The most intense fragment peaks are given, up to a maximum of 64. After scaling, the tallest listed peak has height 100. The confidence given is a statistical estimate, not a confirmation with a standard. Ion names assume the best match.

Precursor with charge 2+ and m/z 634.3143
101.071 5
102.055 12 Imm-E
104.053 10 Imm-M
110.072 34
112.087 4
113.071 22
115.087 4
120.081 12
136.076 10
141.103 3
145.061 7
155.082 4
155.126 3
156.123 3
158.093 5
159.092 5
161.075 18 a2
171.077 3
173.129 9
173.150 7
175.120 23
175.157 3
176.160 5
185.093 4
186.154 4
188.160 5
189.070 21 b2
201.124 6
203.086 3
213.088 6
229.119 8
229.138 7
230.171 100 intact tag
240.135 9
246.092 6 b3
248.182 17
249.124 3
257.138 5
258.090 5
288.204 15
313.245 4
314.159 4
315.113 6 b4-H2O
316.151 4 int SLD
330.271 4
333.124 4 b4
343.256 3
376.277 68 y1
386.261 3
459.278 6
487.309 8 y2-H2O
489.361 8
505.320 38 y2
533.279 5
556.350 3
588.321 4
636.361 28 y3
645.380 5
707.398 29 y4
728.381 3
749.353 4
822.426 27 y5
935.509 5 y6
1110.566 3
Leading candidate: GMGSLDAMEK[+229.1629]
Estimated probability: 99%
Modifications: a TMT 6/10/11-plex tag on K10
Chemical formula: C49[13C]4H91N12[15N]O18S2
Monoisotopic mass: 1266.6151 Da
Error: -0.8 ppm
Intensity explained: 54%
Cleavages seen: 8 of 9
Source protein: Inosine-5'-monophosphate dehydrogenase 1 (IMPDH1, P20839)
Organism: Homo sapiens
Measured neutral mass: 1266.614 Da
Order not shown by the fragments: G1-M2

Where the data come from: The sample is from Homo sapiens. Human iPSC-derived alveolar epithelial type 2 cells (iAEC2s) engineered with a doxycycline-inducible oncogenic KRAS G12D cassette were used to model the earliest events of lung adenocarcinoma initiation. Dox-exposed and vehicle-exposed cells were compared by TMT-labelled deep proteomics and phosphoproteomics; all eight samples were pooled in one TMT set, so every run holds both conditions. Recorded for this sample: strain: iPSC line with NKX2-1 GFP and SFTPC tdTomato reporters; material: iPSC-derived alveolar epithelial type 2 cells; genotype: doxycycline-inducible KRAS G12D in AAVS1; extract: whole proteome; tmt mix: doxycycline vs vehicle. The digesting enzyme was trypsin. MS used: Q Exactive HF-X. Peaks come from MaxQuant's processed lists, in which most multiply charged fragments are given as 1+.